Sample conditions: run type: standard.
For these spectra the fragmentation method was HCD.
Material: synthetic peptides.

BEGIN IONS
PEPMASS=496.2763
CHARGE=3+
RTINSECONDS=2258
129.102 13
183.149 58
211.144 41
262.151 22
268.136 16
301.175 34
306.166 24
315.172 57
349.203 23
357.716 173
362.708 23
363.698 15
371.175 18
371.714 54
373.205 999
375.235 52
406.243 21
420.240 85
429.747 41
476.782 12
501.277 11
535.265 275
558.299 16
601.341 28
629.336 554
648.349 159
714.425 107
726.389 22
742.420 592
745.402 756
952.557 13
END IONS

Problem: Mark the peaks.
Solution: 262.151 is y2+ +SR; 375.235 is y3+ +L; 535.265 is y4+ +C[Carbamidomethyl]; 268.136 is y4++; 648.349 is y5+ +L; 745.402 is y6+ +P; 373.205 is y6++; 429.747 is y7++ +L; 501.277 is b5+; 558.299 is b6+ +G; 629.336 is b7+ +A; 315.172 is b7++; 742.420 is b8+ +L; 371.714 is b8++; 420.240 is b9++ +P; 952.557 is b10+ +L; 476.782 is b10++; 306.166 is b7-H2O++; 362.708 is b8-H2O++; 601.341 is a7+; 714.425 is a8+; 183.149 is int. LP-CO; 211.144 is int. LP; 371.175 is int. PLC[Carbamidomethyl]

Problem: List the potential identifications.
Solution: GSRLSGALPLC[Carbamidomethyl]LSR
ID confidence: 99%

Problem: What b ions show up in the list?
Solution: b5, b6, b7, b8, b9 and b10.